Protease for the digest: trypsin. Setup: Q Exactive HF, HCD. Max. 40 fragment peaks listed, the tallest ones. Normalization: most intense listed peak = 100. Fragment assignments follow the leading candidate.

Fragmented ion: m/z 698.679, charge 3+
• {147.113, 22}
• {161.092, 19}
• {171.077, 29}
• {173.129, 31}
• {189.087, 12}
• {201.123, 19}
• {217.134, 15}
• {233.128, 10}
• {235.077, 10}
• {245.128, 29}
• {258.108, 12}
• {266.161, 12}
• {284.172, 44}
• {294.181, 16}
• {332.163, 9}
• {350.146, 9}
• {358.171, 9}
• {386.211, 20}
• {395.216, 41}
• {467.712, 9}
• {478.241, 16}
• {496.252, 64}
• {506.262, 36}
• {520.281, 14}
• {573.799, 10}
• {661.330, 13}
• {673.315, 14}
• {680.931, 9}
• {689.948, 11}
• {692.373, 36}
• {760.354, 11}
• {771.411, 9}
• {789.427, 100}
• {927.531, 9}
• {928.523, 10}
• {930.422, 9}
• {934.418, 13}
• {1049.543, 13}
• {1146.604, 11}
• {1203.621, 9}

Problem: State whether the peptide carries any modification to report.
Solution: The answer is no.

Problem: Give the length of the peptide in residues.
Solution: Number of residues: 19.

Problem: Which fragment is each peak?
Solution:
147.11 → y1
161.09 → a2
171.08 → b2-H2O
189.09 → b2
217.13 → int(PF-CO)
245.13 → int(PF)
258.11 → b3-H2O
266.16 → y2-H2O
284.17 → y2
294.18 → int(PPV)
332.16 → int(SPF)
350.15 → int(PDH)
386.21 → y7-H2O++
395.22 → y7++
478.24 → y4-H2O
496.25 → y4
506.26 → int(PPVPD)
573.80 → y10++
673.32 → int(PFIEEG)
692.37 → y6
771.41 → y7-H2O
789.43 → y7
930.42 → b9-H2O
1049.54 → y9
1146.60 → y10
1203.62 → y11

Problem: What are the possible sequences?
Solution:
- TSSPFIEEGPPYPPVPDHK [99%]

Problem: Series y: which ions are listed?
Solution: y1, y2, y4, y6, y7, y9, y10 and y11.

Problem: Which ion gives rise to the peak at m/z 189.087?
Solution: The annotation at m/z 189.087 is b2, which stands for the first 2 residues (TS), charge 1+.